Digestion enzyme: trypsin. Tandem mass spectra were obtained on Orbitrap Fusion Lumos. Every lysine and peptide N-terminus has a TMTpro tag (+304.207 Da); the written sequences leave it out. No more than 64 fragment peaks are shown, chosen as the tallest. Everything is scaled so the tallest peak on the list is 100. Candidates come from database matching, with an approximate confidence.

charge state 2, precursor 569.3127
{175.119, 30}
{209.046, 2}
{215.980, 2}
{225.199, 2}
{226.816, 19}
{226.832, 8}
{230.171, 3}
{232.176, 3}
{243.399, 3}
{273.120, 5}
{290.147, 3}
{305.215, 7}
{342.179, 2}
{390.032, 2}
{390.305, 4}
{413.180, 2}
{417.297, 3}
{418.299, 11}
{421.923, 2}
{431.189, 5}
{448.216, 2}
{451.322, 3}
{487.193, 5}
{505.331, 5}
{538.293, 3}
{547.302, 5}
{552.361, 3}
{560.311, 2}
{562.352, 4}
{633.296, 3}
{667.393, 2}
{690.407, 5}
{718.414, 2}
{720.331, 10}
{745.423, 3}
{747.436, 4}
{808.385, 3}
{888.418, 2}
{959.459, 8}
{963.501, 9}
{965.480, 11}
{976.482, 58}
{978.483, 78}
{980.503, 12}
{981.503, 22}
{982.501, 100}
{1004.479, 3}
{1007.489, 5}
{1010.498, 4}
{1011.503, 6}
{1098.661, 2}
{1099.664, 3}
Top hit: ISGQGTDR
Conf.: almost certain, 99%
Other contenders: nothing close
PTMs: only the fixed ones; Elemental formula: C40[13C]7H81N13[15N]2O17; Mass error: -0.2 ppm; Cleavages seen: 7 of 7; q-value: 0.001; Stretches of unproven order: none
Annotated peaks: y1 = 175.119; y2-17 = 273.120; y2 = 290.147; whole tag = 305.215; a1 = 390.305; b1 = 418.299; y4-17 = 431.189; y4 = 448.216; b2 = 505.331; precursor-18(2+) = 560.311; b3 = 562.352; y6 = 633.296; b4 = 690.407; y7 = 720.331; b5 = 747.436; b7 = 963.501